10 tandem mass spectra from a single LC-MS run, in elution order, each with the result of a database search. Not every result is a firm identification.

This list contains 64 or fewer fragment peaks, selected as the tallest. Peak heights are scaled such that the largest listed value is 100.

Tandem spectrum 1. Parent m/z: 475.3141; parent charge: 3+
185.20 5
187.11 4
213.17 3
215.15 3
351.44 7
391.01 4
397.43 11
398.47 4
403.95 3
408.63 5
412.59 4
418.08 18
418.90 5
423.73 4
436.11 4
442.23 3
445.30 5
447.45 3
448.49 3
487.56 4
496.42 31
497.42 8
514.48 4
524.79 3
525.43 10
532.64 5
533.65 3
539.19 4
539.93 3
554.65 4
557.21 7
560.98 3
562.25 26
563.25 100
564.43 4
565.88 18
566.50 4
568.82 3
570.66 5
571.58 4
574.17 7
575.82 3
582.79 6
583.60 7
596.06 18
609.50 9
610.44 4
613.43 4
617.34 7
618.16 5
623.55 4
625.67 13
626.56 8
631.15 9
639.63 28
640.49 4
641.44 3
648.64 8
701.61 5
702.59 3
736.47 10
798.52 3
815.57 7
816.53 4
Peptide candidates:
#1 K(ac)KVVILNVDLLK	25%
#2 (ac)-KKVVILNVDLLK	15%
Observed mass: 1422.920 Da
Ions assigned for the first candidate: y10^2 563.25 | b11^2 639.63

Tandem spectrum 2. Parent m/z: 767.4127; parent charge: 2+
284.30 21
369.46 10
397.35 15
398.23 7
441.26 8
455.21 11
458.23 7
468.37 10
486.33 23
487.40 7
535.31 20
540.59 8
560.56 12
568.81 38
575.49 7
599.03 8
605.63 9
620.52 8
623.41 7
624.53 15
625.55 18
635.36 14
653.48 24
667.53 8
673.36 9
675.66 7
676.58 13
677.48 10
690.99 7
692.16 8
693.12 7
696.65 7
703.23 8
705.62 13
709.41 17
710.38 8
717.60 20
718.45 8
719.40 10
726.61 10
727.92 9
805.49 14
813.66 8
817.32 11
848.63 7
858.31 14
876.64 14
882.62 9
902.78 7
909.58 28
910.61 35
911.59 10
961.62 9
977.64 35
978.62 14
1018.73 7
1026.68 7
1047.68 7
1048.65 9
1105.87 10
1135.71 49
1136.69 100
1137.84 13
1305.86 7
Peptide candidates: unassigned
Observed mass: 1532.811 Da

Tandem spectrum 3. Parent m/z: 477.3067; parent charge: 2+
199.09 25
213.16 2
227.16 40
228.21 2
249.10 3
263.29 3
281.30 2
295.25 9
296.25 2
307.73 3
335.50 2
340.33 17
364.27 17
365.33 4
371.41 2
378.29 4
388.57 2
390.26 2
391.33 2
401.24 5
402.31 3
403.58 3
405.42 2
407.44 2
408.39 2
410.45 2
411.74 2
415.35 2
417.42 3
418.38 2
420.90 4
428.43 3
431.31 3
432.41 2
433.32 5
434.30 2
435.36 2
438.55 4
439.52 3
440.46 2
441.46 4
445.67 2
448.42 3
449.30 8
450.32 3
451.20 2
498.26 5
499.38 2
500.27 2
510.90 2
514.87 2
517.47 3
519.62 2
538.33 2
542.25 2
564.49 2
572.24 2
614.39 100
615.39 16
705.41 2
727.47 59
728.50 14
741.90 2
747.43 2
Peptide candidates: unidentified
Observed mass: 952.599 Da

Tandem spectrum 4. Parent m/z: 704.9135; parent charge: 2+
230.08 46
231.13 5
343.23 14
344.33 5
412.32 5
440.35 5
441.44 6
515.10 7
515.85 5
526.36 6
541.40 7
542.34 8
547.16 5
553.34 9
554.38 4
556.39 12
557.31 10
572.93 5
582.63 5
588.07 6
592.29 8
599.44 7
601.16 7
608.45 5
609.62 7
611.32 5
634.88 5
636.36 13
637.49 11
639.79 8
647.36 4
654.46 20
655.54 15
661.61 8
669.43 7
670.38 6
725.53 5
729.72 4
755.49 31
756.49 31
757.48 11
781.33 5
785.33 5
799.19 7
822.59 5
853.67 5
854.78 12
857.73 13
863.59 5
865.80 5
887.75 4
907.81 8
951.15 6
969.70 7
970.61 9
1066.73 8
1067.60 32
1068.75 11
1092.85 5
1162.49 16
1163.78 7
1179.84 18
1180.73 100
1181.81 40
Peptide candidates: unknown
Observed mass: 1407.812 Da

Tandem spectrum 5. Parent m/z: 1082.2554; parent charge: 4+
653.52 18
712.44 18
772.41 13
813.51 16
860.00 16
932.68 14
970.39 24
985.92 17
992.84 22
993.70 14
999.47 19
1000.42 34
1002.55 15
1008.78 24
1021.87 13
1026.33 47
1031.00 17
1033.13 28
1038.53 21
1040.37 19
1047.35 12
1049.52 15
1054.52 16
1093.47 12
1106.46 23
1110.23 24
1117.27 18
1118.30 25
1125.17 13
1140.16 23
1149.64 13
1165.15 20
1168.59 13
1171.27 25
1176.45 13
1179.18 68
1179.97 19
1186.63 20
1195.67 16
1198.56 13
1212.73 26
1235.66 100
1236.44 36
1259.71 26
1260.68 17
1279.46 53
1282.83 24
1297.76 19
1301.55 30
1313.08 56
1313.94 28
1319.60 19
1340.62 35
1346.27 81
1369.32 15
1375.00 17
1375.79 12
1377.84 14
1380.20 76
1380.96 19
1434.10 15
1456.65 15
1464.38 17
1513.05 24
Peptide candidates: unknown
Observed mass: 4324.992 Da

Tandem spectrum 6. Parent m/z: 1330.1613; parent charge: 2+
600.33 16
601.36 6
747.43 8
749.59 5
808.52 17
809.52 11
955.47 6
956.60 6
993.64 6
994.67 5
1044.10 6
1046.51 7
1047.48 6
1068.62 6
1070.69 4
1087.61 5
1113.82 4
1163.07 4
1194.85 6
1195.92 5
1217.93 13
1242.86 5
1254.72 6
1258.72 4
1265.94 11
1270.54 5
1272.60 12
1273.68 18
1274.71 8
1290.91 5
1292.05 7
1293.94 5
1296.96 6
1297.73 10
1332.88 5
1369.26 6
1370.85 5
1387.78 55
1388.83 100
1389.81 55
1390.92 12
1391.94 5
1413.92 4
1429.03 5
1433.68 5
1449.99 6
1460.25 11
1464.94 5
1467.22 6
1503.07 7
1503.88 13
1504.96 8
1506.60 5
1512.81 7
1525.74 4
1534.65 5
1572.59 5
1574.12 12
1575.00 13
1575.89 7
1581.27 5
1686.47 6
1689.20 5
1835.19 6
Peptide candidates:
#1 EPPPEFEFIADPPSISAFDLDVVK	90%
Explained intensity: 31%
Protein: Splicing factor 3A subunit 1 (SF3A1, Q15459)
Protein positions: 145-168
Observed mass: 2658.308 Da
Ions assigned: b7-H2O 808.52 | b7-H2O iso1 809.52 | b8-H2O 955.47 | y9 993.64 | b9-H2O 1068.62 | b11-H2O 1254.72 | y23^2 1265.94 | b11 1272.60 | y12-NH3 1273.68 | y12-NH3 iso1 1274.71 | y12 1290.91 | y13-NH3 1370.85 | y13 1387.78 | y14 1503.07 | y15 1574.12 | y15 iso1 1575.00

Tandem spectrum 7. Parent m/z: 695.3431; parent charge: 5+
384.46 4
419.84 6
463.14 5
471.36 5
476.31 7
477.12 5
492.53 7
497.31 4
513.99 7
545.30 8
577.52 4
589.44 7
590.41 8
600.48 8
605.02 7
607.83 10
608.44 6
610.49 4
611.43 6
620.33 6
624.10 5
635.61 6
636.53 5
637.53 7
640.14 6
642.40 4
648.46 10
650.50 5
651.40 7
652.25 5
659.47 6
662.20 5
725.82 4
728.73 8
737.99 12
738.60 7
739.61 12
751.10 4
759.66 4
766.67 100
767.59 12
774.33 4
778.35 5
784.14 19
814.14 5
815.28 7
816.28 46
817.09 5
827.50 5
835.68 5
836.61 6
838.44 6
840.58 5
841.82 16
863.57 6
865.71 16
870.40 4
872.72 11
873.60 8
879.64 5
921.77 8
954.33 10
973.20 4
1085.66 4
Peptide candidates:
#1 FQSSAVM[+15.9949]ALQEASEAYLVGLFEDTNLCAIHAK	90%
Protein: Histone H3.2 (H3C15, Q71DI3)
Protein positions: 85-116
Observed mass: 3471.679 Da
Ions assigned: y11^2 607.83 | b6 620.33 | y6 642.40 | y13^2 737.99 | y14^2 766.67 | b15^2 784.14 | y15^2 816.28 | b8 838.44 | y23^3 841.82 | b16^2 865.71 | y16^2 872.72 | b17^2 921.77 | y17^2 954.33 | y10 1085.66

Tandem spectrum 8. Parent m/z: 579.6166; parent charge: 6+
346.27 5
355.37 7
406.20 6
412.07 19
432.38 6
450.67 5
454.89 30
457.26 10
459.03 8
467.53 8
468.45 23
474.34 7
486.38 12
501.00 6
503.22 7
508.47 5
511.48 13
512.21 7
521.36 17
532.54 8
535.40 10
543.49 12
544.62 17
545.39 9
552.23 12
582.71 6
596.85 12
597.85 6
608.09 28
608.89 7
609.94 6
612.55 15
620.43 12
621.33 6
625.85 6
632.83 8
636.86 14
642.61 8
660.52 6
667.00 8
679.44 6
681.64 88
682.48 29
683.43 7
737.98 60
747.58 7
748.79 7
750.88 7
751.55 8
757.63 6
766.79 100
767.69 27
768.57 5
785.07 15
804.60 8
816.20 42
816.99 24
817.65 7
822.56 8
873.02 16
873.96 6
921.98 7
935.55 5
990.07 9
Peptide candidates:
#1 FQSSAVMALQEACEAYLVGLFEDTNLCAIHAK	90%
Protein: Histone H3.1 (H3C1, P68431)
Protein positions: 85-116
Observed mass: 3471.656 Da
Ions assigned: b3-NH3 346.27 | y3 355.37 | b4-H2O 432.38 | y4 468.45 | b5 521.36 | y10^2 543.49 | y11^2 608.09 | b6 620.43 | b6 iso1 621.33 | y6 642.61 | y12^2 681.64 | b7 751.55 | y14^2 766.79 | y15^2 816.20 | b8 822.56 | b9 935.55

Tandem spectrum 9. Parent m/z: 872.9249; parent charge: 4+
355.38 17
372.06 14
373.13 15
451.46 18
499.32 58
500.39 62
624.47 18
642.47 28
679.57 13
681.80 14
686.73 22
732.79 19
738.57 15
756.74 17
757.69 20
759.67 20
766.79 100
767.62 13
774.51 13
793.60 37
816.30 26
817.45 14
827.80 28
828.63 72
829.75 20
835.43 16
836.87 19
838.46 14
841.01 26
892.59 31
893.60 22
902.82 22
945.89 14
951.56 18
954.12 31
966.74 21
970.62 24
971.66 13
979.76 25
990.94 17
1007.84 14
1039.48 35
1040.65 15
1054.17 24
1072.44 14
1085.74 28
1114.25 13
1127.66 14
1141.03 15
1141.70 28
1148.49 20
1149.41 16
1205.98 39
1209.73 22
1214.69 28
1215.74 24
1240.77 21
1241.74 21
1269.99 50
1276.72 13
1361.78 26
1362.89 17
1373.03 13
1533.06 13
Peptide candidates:
#1 FQSSAVM[+15.9949]ALQEACEAYLVGLFEDTNLCAIHAK	90%
Protein: Histone H3.1 (H3C1, P68431)
Protein positions: 85-116
Observed mass: 3487.670 Da
Ions assigned: y3 355.38 | y6-H2O 624.47 | y6 642.47 | y14^2 766.79 | b8 838.46 | b9 951.56 | y17^2 954.12 | y9 970.62 | y9 iso1 971.66 | b18^2 979.76 | y19^2 1054.17 | y10 1085.74 | y21^2 1141.03 | y22^2 1205.98 | y11 1214.69 | y11 iso1 1215.74 | y23^2 1269.99 | y12 1361.78 | y12 iso1 1362.89

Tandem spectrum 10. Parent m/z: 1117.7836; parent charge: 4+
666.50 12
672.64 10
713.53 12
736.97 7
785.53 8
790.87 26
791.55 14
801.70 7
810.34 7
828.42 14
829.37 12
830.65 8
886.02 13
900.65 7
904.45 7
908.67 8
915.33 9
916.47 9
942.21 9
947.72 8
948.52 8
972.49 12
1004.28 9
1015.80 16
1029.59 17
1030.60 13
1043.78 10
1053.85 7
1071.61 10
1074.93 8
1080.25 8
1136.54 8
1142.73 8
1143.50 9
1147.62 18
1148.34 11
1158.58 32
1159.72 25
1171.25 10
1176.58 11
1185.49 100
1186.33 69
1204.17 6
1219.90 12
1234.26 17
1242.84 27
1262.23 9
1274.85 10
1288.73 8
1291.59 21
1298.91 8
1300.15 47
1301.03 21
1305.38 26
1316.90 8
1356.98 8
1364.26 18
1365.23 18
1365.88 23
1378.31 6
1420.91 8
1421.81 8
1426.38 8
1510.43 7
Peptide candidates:
#1 QALDM(ox)ILDLEPDEELEDNPNQSDLIEQAAEMLYGLIHAR	90%
Explained intensity: 30%
Protein: Casein kinase II subunit beta (CSNK2B, P67870)
Protein positions: 48-86
Observed mass: 4467.105 Da
Ions assigned: y6 666.50 | y13^2 736.97 | b8 916.47 | y25^3 947.72 | y18^2 1015.80 | b9 1029.59 | b9 iso1 1030.60 | y20^2 1136.54 | b10 1158.58 | b10 iso1 1159.72 | y21^2 1185.49 | y34^3 1298.91 | y24^2 1364.26 | y25^2 1420.91

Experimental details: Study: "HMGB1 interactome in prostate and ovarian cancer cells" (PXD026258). Taxonomy: Homo sapiens. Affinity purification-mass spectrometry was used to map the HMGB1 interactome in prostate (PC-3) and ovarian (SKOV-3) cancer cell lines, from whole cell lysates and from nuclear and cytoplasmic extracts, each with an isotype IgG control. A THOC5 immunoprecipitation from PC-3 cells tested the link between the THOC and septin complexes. Experimental condition: material: cancer cells. The digestion used trypsin. Spectra from LTQ Orbitrap Velos, fragmentation method CID. MS2 resolution: low (0.5 m/z tolerance).